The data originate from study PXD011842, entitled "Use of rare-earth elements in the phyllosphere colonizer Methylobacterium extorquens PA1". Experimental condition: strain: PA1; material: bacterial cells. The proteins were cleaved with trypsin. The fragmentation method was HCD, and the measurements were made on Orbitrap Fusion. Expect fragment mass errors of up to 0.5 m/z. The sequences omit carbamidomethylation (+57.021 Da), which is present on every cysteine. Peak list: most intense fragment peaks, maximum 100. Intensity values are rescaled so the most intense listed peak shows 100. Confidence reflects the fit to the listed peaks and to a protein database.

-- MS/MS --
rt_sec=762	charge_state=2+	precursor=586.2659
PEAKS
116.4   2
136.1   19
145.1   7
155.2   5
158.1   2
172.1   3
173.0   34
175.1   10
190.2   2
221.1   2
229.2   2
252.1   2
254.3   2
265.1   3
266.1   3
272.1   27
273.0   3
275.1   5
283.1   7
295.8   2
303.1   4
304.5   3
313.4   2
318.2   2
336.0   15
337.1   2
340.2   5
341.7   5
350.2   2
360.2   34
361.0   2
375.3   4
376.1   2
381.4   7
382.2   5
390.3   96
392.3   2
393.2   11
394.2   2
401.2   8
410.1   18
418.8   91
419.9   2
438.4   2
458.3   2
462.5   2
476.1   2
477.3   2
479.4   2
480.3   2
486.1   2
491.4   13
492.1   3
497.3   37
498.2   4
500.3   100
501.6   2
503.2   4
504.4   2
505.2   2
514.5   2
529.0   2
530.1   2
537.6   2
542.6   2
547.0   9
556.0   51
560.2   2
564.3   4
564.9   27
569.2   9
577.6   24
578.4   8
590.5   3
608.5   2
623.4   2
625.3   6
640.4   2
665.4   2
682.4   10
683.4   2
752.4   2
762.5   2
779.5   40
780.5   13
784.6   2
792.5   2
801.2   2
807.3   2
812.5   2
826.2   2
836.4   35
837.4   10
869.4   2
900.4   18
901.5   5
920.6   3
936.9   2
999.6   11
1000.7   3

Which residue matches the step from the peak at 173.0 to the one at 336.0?
With a residue mass of 163.1, tyrosine (Y) matches the gap of 163.0.

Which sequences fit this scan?
[Carbamyl]-EYGPGQHGQR
Confidence: probable, 85%

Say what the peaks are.
175.1 is y1; 303.1 is y2; 360.2 is y3; 497.3 is y4; 625.3 is y5; 682.4 is y6; 779.5 is y7; 390.3 is y7^2+; 836.4 is y8; 418.8 is y8^2+; 999.6 is y9; 500.3 is y9^2+; 173.0 is b1; 336.0 is b2; 393.2 is b3; 547.0 is b5; 812.5 is b7; 158.1 is y1-NH3; 375.3 is b3-H2O; 145.1 is a1; 136.1 is immonium Y; 361.0 is y3 M+1; 394.2 is b3 M+1; 498.2 is y4 M+1; 683.4 is y6 M+1; 780.5 is y7 M+1; 837.4 is y8 M+1; 1000.7 is y9 M+1

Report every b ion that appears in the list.
b1, b2, b3, b5 and b7.

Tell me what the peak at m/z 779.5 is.
The peak at m/z 779.5 is y7: the last 7 residues (PGQHGQR), charge 1+.

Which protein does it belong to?
Small ribosomal subunit protein uS4 (rpsD, A9W966), residues 31 to 40.

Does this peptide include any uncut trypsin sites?
No missed sites.